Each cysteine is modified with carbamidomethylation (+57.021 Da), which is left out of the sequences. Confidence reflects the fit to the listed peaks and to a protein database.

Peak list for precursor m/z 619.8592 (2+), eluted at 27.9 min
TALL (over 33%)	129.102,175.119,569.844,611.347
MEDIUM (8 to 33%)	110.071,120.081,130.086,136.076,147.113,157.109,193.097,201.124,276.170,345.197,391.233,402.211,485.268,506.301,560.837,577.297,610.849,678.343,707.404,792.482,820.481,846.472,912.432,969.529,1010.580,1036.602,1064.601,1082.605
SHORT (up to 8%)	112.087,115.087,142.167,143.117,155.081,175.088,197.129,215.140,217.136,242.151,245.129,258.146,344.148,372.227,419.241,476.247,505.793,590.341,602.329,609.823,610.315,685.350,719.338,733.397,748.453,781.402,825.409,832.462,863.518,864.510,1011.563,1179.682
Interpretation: RLHVSNIPFR, confident, 99%
Modified residues: none | Elemental formula: C56H91N19O13 | Monoisotopic mass: 1237.7044 Da | Error: -0.4 ppm | Backbone bonds with an ion: 7 of 9 | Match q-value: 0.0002 | Residues whose order the peaks leave open: S5-N6, P8-F9
Ions assigned:
175.12: y(1)+
419.24: y(3)+
733.40: y(6)+
832.46: y(7)+
969.53: y(8)+
485.27: y(8)++
1082.61: y(9)+
707.40: b(6)+
820.48: b(7)+
1064.60: b(9)+
157.11: y(1)-H2O+
402.21: y(3)-NH3+
345.20: b(6)-H2O++
792.48: a(7)+
1036.60: a(9)+
610.85: precursor-H2O++
611.35: precursor-NH3++
217.14: internal PF-CO
245.13: internal PF
110.07: Imm-H
112.09: Imm-R-NH3
120.08: Imm-F

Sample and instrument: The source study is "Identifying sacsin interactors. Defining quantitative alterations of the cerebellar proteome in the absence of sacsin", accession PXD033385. Species in the dataset: Homo sapiens and Mus musculus. Conditions of this sample: strain: C57BL/6; material: cerebellum; genotype: Sacs knockout; extract: whole tissue lysate (8 M urea); method: Orbitrap Exploris 480. Proteolytic enzyme: trypsin. Method used for fragmentation: HCD.